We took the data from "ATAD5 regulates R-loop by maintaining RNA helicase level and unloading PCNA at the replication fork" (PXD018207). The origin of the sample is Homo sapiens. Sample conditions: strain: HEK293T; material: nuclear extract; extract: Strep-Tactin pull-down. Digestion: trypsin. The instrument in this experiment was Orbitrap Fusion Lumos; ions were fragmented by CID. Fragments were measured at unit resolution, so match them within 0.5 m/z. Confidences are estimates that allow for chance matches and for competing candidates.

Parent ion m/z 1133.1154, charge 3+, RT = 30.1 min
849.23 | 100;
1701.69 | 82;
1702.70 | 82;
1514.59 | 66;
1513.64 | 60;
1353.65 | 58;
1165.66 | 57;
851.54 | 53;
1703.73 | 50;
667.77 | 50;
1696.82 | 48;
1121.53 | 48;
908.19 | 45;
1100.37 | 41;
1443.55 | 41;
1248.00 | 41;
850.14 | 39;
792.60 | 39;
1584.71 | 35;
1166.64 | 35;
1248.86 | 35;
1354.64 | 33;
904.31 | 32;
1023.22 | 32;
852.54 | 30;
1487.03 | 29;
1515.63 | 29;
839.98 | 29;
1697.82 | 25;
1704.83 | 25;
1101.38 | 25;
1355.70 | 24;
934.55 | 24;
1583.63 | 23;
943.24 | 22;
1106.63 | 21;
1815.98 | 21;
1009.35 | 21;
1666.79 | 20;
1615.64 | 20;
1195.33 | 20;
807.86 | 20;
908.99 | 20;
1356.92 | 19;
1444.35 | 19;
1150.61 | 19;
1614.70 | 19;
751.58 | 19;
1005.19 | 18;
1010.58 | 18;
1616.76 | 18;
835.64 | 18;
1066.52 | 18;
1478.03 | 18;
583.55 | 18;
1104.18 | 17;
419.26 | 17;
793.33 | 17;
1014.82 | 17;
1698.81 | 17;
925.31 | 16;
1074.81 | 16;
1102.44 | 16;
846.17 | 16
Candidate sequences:
1. VSC(+57.02)HTTC(+57.02)YRPAC(+47.98)VISTC(+57.02)PRPVC(+57.02)C(+57.02)ASSC(+57.02)C(+57.02) 85%
Formula: C131H213N43O47S8 | Monoisotopic mass: 3396.3365 Da | Precursor error: -3.6 ppm | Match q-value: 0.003 | Protein match: Keratin-associated protein 4-8 (KRTAP4-8, Q9BYQ9) | Protein positions: 158-185 | Measured neutral mass: 3396.324 Da | Residues the ladder does not order: V1-Y8, P10-V13, P18-R19, P20-V21, C22-A24, S26-C28
Ions assigned: {"y7": 904.31, "y9": 1100.37, "y11": 1353.65, "y12": 1513.64, "y13": 1614.70, "y13++": 807.86, "y14": 1701.69, "y14++": 851.54, "y15++": 908.19, "y20++": 1195.33, "b8": 1009.35, "b9": 1165.66, "b9++": 583.55, "b13": 1583.63, "b13++": 792.60, "b14": 1696.82, "b14++": 849.23, "b16++": 943.24, "b17++": 1023.22, "b21++": 1248.00, "b24++": 1443.55, "b25++": 1487.03, "b14-H2O++": 839.98, "y9 13C": 1101.38, "b9 13C": 1166.64, "y11 13C": 1354.64, "y12 13C": 1514.59, "y13 13C": 1615.64, "b14 13C": 1697.82, "y14 13C": 1702.70}